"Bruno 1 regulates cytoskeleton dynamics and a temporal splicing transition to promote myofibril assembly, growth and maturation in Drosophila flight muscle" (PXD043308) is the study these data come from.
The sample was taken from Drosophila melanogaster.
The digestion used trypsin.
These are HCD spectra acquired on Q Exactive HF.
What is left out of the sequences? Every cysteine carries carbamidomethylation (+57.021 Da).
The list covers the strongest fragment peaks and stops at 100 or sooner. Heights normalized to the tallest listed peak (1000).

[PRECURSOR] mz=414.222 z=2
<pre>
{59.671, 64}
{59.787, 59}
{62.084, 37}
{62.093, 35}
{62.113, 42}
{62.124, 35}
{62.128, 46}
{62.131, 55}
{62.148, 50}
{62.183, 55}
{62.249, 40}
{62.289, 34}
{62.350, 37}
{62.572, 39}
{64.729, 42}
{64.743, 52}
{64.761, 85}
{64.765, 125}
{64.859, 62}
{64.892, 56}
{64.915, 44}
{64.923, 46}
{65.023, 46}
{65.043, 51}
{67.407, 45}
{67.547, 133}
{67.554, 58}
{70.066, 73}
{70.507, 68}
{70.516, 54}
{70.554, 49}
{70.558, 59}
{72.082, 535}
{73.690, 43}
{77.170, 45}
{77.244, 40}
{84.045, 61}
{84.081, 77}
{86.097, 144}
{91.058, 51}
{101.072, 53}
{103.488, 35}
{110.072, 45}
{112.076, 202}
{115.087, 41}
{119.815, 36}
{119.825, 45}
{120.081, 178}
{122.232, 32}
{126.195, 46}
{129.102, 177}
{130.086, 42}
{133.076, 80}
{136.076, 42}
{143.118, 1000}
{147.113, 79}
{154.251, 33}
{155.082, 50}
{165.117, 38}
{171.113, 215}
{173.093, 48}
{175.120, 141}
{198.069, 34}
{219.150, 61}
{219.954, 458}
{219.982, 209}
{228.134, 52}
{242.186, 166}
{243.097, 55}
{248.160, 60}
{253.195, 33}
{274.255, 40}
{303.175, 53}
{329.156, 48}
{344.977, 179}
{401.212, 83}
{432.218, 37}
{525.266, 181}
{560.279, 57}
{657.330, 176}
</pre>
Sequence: AVPEQQR
Confidence: 0.50
Observed mass: 826.429 Da
Peak identities: imm P = 70.066, imm V = 72.082, imm E-H2O = 84.045, imm Q = 101.072, a2 = 143.118, b2 = 171.113, y1 = 175.120, y2 = 303.175, b5 = 525.266, y4 = 560.279, y5 = 657.330